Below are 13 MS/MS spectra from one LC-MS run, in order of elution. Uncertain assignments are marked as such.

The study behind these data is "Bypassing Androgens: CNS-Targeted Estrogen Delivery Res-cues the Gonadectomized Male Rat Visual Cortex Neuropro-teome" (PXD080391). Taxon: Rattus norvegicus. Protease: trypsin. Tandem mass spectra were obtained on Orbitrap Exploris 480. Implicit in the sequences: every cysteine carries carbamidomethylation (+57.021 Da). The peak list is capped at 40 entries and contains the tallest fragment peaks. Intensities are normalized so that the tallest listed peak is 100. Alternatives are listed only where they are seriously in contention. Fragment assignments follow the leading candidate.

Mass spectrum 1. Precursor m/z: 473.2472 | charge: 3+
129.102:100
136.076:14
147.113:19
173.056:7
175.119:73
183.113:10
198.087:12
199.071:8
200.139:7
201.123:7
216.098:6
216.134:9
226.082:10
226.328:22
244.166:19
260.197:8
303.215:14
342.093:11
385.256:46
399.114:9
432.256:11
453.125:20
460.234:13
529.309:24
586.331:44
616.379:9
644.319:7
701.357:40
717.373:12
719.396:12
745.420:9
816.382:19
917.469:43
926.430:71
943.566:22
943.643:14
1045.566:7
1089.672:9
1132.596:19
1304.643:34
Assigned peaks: 175.12 -> y1 | 303.22 -> y2 | 432.26 -> y3 | 616.38 -> y5 | 745.42 -> y6 | 917.47 -> y8 | 1045.57 -> y9 | 1132.60 -> y10 | 1304.64 -> y12
Leading candidate: IGN[Deamidated]SKGDEALEKR 95%
Mass error: -0.8 ppm
Backbone bonds with an ion: 9 of 12
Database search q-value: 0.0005

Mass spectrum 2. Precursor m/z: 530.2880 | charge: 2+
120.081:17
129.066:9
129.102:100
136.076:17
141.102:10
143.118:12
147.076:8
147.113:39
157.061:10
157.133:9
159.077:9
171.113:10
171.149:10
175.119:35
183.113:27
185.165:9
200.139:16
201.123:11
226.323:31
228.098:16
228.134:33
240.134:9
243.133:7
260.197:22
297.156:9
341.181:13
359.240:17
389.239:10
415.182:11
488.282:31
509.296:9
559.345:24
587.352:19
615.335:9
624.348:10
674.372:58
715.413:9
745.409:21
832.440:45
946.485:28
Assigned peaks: 147.11 -> y1 | 260.20 -> y2 | 389.24 -> y3 | 559.35 -> y5 | 674.37 -> y6 | 745.41 -> y7 | 832.44 -> y8 | 946.49 -> y9 | 228.13 -> b2 | 129.10 -> y1-H2O | 297.16 -> b3-H2O | 200.14 -> a2 | 415.18 -> internal N[Deamidated]GLE
Leading candidate: INSAN[Deamidated]GLEIK 99%
Mass error: +0.6 ppm
Backbone bonds with an ion: 8 of 9
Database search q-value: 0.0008

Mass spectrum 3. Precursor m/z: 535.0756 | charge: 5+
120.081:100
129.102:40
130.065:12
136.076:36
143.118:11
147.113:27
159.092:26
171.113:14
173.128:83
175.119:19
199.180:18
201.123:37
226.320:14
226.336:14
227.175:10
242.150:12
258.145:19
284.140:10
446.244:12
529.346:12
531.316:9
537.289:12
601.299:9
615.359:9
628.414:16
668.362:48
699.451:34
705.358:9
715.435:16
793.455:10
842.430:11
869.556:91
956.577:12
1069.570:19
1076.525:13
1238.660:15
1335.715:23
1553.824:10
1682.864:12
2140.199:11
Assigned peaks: 147.11 -> y1 | 1238.66 -> y10 | 1335.72 -> y11 | 668.36 -> y11++ | 1553.82 -> y13 | 1682.86 -> y14 | 705.36 -> b6 | 129.10 -> y1-H2O | 601.30 -> b5-NH3 | 120.08 -> imm(F) | 136.08 -> imm(Y) | 159.09 -> imm(W)
Leading candidate: KFDLNSPWEAFPAYRQPPEHLK at M+1 90%
Backbone bonds with an ion: 6 of 21
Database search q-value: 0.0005

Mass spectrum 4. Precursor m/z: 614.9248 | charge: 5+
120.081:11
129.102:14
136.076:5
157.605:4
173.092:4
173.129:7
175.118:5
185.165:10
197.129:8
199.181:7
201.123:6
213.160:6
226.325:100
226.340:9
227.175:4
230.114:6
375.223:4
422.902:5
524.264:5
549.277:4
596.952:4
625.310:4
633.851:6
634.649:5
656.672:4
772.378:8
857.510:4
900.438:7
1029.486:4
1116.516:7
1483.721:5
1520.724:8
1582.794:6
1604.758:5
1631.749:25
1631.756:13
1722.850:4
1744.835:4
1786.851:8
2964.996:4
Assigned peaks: 375.22 -> y3 | 857.51 -> y7 | 1631.75 -> b16 | 1744.84 -> b17 | 129.10 -> y1-H2O
Leading candidate: KNPPSARN[Deamidated]GGHEADAQILELNQQLLDLK 45%; alternatively KN[Deamidated]PPSARNGGHEADAQILELNQQLLDLK 10%; alternatively something unlisted 45%

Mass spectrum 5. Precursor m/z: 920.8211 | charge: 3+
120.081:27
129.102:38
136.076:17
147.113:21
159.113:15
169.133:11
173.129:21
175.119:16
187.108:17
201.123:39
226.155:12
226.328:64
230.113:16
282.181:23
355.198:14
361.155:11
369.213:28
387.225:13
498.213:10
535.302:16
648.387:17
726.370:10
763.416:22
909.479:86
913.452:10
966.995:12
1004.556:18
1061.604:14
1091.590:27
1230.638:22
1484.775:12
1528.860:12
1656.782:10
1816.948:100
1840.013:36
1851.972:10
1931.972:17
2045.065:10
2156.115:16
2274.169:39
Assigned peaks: 147.11 -> y1 | 535.30 -> y4 | 648.39 -> y5 | 763.42 -> y6 | 1004.56 -> y8 | 1091.59 -> y9 | 1816.95 -> y15 | 1931.97 -> y16 | 2045.07 -> y17 | 2274.17 -> y19 | 1230.64 -> y21++ | 201.12 -> b2 | 387.23 -> b4 | 129.10 -> y1-H2O | 282.18 -> b3-H2O | 369.21 -> b4-H2O | 1851.97 -> b17-NH3 | 173.13 -> a2 | 159.11 -> internal SV-CO | 187.11 -> internal SV | 226.16 -> internal PK | 230.11 -> internal TQ | 355.20 -> internal PKE | 726.37 -> internal PKEEEL
Leading candidate: LSVSVTQLDPKEEELSLQDITMRK at M+1 99%
Backbone bonds with an ion: 13 of 23
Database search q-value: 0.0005

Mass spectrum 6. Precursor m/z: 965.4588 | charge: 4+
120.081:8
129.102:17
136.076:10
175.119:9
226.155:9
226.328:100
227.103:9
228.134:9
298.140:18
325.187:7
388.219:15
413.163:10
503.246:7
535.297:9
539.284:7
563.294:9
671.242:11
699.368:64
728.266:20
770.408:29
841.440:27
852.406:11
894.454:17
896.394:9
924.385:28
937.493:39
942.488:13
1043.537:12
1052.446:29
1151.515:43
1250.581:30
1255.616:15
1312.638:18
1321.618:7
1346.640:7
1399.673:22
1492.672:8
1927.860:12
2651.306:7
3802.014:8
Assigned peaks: 388.22 -> y4 | 503.25 -> y5 | 699.37 -> y7 | 770.41 -> y8 | 841.44 -> y9 | 942.49 -> y10 | 1043.54 -> y11 | 1255.62 -> y13 | 1312.64 -> y14 | 1399.67 -> y15 | 671.24 -> b6 | 728.27 -> b7 | 413.16 -> b8++ | 924.39 -> b9 | 1052.45 -> b10 | 1151.52 -> b11 | 1250.58 -> b12 | 1321.62 -> b13 | 129.10 -> y1-H2O | 226.16 -> y2-H2O | 896.39 -> a9 | 227.10 -> internal PE | 228.13 -> internal VQ | 298.14 -> internal PEA | 325.19 -> internal PVQ | 539.28 -> internal PEALQ
Leading candidate: HSEEGMGPVQVVAENLDQPEALQSGPDTTAAPVDSGPK at M+1 85%; alternatively something unlisted 15%
Backbone bonds with an ion: 18 of 37
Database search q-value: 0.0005

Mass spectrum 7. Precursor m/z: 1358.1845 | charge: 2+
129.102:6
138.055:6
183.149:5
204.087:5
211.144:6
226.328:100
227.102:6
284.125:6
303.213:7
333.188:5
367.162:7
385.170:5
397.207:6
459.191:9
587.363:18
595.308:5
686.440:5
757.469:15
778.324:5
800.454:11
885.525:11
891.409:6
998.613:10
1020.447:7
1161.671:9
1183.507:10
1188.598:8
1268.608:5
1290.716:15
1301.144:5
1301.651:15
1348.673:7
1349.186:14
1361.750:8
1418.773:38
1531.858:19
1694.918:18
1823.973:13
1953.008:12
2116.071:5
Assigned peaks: 303.21 -> y2 | 587.36 -> y5 | 757.47 -> y7 | 885.53 -> y8 | 998.61 -> y9 | 1161.67 -> y10 | 1290.72 -> y11 | 1361.75 -> y12 | 1418.77 -> y13 | 1531.86 -> y14 | 1694.92 -> y15 | 1823.97 -> y16 | 1953.01 -> y17 | 2116.07 -> y18 | 1301.14 -> y23++ | 211.14 -> b2 | 397.21 -> b4 | 891.41 -> b8 | 1020.45 -> b9 | 1183.51 -> b10 | 129.10 -> y1-H2O | 183.15 -> a2 | 1348.67 -> prec-H2O++ | 1349.19 -> prec-NH3++ | 227.10 -> internal PE | 284.13 -> internal PEG | 385.17 -> internal PEGT | 1301.65 -> y23++ iso1
Leading candidate: LPEGTTYEEYLGAEYLQAVGNIRK at M+1 99%
Backbone bonds with an ion: 17 of 23
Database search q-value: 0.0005

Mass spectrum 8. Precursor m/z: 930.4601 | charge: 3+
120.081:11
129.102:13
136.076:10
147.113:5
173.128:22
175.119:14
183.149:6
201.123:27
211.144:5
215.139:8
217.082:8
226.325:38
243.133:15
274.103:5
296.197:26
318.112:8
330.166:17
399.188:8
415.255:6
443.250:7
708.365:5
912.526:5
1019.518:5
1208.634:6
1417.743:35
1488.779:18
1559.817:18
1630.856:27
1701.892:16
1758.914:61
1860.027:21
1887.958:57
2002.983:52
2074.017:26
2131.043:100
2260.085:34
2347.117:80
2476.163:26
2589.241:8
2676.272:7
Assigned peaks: 175.12 -> y1 | 1417.74 -> y12 | 1488.78 -> y13 | 1559.82 -> y14 | 1630.86 -> y15 | 1701.89 -> y16 | 1758.91 -> y17 | 1887.96 -> y18 | 2002.98 -> y19 | 2074.02 -> y20 | 2131.04 -> y21 | 2260.09 -> y22 | 2347.12 -> y23 | 2476.16 -> y24 | 2589.24 -> y25 | 2676.27 -> y26 | 201.12 -> b2 | 443.25 -> b4 | 296.20 -> b3-H2O | 173.13 -> a2 | 415.26 -> a4 | 215.14 -> internal LE-CO | 217.08 -> internal ES | 243.13 -> internal LE | 274.10 -> internal SEG | 330.17 -> internal SLE | 120.08 -> imm(F)
Leading candidate: LSLESEGAN[Deamidated]EGAAAAPELSALEEAFRR 80%; alternatively LSLESEGANEGAAAAPELSALEEAFRR at M+1 10%

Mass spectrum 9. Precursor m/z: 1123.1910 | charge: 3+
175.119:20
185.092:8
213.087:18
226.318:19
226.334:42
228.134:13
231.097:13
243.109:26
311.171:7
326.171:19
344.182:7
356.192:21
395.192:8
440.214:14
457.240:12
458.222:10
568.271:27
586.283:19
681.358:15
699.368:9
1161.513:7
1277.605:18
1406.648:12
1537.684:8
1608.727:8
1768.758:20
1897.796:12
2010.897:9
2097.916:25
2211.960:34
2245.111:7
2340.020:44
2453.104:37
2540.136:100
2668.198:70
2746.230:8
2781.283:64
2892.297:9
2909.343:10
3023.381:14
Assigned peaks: 175.12 -> y1 | 1277.61 -> y10 | 1406.65 -> y11 | 1537.68 -> y12 | 1608.73 -> y13 | 1768.76 -> y14 | 1897.80 -> y15 | 2010.90 -> y16 | 2097.92 -> y17 | 2211.96 -> y18 | 2340.02 -> y19 | 2453.10 -> y20 | 2540.14 -> y21 | 2668.20 -> y22 | 2781.28 -> y23 | 2909.34 -> y24 | 3023.38 -> y25 | 231.10 -> b2 | 344.18 -> b3 | 458.22 -> b4 | 586.28 -> b5 | 699.37 -> b6 | 1161.51 -> y19-H2O++ | 2892.30 -> y24-NH3 | 213.09 -> b2-H2O | 326.17 -> b3-H2O | 440.21 -> b4-H2O | 568.27 -> b5-H2O | 681.36 -> b6-H2O | 228.13 -> internal LN | 243.11 -> internal NQ | 356.19 -> internal LNQ | 457.24 -> internal TLNQ
Leading candidate: ETLNQLQSLQNSLECAMETTEEQTRQER at M+1 99%
Backbone bonds with an ion: 18 of 27
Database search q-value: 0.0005

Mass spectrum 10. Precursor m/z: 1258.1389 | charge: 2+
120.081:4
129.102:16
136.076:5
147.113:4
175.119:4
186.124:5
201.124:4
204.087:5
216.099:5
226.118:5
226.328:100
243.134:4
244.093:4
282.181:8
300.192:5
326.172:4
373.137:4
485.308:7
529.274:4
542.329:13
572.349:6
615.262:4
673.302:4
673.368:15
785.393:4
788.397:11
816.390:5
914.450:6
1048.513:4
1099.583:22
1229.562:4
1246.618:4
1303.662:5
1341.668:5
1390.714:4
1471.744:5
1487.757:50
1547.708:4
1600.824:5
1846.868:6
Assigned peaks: 147.11 -> y1 | 485.31 -> y4 | 673.37 -> y6 | 788.40 -> y7 | 1099.58 -> y10 | 1303.66 -> y12 | 1390.71 -> y13 | 1487.76 -> y14 | 201.12 -> b2 | 300.19 -> b3 | 914.45 -> b8 | 129.10 -> y1-H2O | 282.18 -> b3-H2O | 216.10 -> internal DQ-CO | 226.12 -> internal PQ | 243.13 -> internal LE | 244.09 -> internal DQ | 373.14 -> internal EDQ | 120.08 -> imm(F)
Leading candidate: LSVLEEDQLPSGFPTIDMGPQLK at M+1 98%
Backbone bonds with an ion: 11 of 22
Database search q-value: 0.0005

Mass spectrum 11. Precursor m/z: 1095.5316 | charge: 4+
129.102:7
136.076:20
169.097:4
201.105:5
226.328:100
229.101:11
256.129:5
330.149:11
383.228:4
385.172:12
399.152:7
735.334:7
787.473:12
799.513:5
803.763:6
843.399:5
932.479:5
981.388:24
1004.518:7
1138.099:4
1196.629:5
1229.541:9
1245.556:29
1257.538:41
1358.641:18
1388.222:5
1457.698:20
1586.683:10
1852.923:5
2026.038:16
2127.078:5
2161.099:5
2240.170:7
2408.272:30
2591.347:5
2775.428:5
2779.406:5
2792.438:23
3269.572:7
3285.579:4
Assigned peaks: 787.47 -> y7 | 2026.04 -> y18 | 2127.08 -> y19 | 2240.17 -> y20 | 2408.27 -> y22 | 2792.44 -> y26 | 981.39 -> b8 | 1257.54 -> b10 | 1586.68 -> b13 | 129.10 -> y1-H2O | 1004.52 -> y18-H2O++ | 1229.54 -> a10 | 256.13 -> internal TPG | 330.15 -> internal PMT | 383.23 -> internal PALT | 385.17 -> internal PGTE | 136.08 -> imm(Y)
Leading candidate: RSDSYQEDIYPMTPGTEPALTPDEWLGGVNRDPVLMSLK at M+1 60%; alternatively something unlisted 40%

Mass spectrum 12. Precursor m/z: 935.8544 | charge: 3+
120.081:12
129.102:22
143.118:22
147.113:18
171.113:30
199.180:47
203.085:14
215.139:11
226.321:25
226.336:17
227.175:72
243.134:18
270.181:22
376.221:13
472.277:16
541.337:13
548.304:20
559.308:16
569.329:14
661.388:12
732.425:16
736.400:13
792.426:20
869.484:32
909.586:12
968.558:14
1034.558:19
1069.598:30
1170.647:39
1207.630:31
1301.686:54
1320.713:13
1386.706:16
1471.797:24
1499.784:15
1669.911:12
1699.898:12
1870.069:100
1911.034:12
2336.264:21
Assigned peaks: 147.11 -> y1 | 472.28 -> y4 | 559.31 -> y5 | 1034.56 -> y9 | 1386.71 -> y12 | 1499.78 -> y13 | 1911.03 -> y18 | 2336.26 -> y23 | 227.18 -> b2 | 129.10 -> y1-H2O | 1320.71 -> b26-H2O++ | 199.18 -> a2 | 270.18 -> internal VGL | 120.08 -> imm(F)
Leading candidate: LLIEPTAGVGLAAVLSQHFQTVSPEVK at M+1 90%
Backbone bonds with an ion: 9 of 26
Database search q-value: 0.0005

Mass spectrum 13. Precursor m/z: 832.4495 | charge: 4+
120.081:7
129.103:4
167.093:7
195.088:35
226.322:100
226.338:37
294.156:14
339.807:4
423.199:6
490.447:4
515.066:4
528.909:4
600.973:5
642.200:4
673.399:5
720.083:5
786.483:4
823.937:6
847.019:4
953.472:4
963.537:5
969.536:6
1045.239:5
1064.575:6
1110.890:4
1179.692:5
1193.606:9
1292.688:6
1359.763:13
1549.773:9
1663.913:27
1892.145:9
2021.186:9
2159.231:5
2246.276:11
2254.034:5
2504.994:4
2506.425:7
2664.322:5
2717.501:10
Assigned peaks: 1892.15 -> y16 | 2021.19 -> y17 | 720.08 -> y18+++ | 1179.69 -> y20++ | 2717.50 -> y23 | 195.09 -> b2 | 294.16 -> b3 | 423.20 -> b4 | 167.09 -> a2 | 120.08 -> imm(F)
Leading candidate: GHVEWPDFLSHESLLLLQQLRPQNSLLR at M+1 35%; alternatively GHVEWPDFLSHESLLLLQQLRPQN[Deamidated]SLLR 25%; alternatively GHVEWPDFLSHESLLLLQQ[Deamidated]LRPQNSLLR 10%; alternatively GHVEWPDFLSHESLLLLQ[Deamidated]QLRPQNSLLR 10%; alternatively something unlisted 20%